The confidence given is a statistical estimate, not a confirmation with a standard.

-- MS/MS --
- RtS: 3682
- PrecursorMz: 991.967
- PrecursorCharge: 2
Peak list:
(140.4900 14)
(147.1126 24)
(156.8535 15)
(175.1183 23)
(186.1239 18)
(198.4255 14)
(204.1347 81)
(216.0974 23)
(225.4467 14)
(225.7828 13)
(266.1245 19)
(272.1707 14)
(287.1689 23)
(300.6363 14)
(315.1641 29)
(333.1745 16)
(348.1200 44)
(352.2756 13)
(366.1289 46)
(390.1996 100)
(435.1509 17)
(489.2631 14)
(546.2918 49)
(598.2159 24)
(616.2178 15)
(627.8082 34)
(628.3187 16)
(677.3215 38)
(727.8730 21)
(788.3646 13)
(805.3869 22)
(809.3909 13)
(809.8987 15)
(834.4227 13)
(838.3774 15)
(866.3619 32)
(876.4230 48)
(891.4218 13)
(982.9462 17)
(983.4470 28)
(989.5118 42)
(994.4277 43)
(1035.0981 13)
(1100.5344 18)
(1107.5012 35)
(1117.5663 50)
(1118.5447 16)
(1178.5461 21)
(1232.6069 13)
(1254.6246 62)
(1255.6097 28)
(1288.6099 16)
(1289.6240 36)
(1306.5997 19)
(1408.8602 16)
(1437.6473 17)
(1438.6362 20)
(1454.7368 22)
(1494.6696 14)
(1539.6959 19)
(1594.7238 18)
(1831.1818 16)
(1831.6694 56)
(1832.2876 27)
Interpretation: DSYYSIHQIAQMGVGEGK, 0.99
Formula: C86H131N23O29S; Calculated mass: 1981.9204 Da; Explained intensity: 69%; Bonds covered: 15 of 17; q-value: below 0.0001; Source protein: Cysteine protease ATG4B (ATG4B, Q9Y4P1); Location: 120-137; Observed mass: 1981.919 Da; Stretches of unproven order: D1-Y3
Fragment ions: 147.1126 = y1+; 186.1239 = y2-H2O+; 204.1347 = y2+; 266.1245 = internal HQ; 315.1641 = y3-H2O+; 333.1745 = y3+; 348.1200 = b3-H2O+; 366.1289 = b3+; 390.1996 = y4+; 489.2631 = y5+; 546.2918 = y6+; 598.2159 = b5-H2O+; 616.2178 = b5+; 627.8082 = y12++; 677.3215 = y7+; 727.8730 = y14++; 788.3646 = y8-NH3+; 805.3869 = y8+; 809.3909 = y15++; 809.8987 = y15++ isotope; 838.3774 = a7+; 866.3619 = b7+; 876.4230 = y9+; 982.9462 = precursor-H2O++; 983.4470 = precursor-NH3++; 989.5118 = y10+; 994.4277 = b8+; 1100.5344 = y11-NH3+; 1107.5012 = b9+; 1117.5663 = y11+; 1178.5461 = b10+; 1254.6246 = y12+; 1288.6099 = b11-H2O+; 1306.5997 = b11+; 1437.6473 = b12+; 1454.7368 = y14+; 1494.6696 = b13+

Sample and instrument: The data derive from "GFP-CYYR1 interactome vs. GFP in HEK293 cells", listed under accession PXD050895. The sample derives from Homo sapiens. Sample details: strain: HEK293; material: cell lysate; extract: GFP-Trap affinity pull-down. Peptides were produced with trypsin as the protease. The fragmentation method was HCD, and the measurements were made on Q Exactive HF-X.